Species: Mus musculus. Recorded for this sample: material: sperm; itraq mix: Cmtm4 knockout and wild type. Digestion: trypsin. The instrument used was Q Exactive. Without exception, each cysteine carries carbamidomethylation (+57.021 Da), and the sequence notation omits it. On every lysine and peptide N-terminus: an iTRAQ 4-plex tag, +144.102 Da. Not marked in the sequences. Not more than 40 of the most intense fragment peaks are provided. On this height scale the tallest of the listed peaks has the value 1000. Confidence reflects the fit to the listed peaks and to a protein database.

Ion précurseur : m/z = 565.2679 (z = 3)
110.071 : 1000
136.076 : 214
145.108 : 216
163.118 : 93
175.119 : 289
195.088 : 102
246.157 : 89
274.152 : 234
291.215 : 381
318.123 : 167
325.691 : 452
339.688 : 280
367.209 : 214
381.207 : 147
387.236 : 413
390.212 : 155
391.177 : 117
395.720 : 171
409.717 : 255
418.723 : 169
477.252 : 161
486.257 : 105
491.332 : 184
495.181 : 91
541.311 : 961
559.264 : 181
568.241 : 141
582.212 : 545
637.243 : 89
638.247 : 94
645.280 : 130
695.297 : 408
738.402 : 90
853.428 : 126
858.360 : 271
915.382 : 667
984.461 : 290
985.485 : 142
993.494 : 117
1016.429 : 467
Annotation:
immonium H	110.071
b4+	541.311
y7+	915.382
y4+	582.212
y8+	1016.429
b2+	387.236
y5+	695.297
y1+	175.119
b5++	339.688
y6+	858.360
b7-H2O++	409.717
b1+	274.152
cleaved tag	145.108
immonium Y	136.076
precursor-H2O+++	559.264
b7++	418.723
y2-NH3+	318.123
b6++	390.212
b6-H2O++	381.207
y9-H2O++	568.241
y11-H2O++	645.280
internal GH	195.088
y3+	495.181
a1+	246.157
Putative peptide: ELPGHTGYLSCCR
Confidence: 99%
Also possible: none
Elemental formula: C68[13C]3H112N21[15N]O22S2
Monoisotopic mass: 1692.7834 Da
Mass error: -0.9 ppm
Explained intensity: 73%
Bond coverage: 10 of 12
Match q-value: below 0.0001
Precursor neutral mass: 1692.782 Da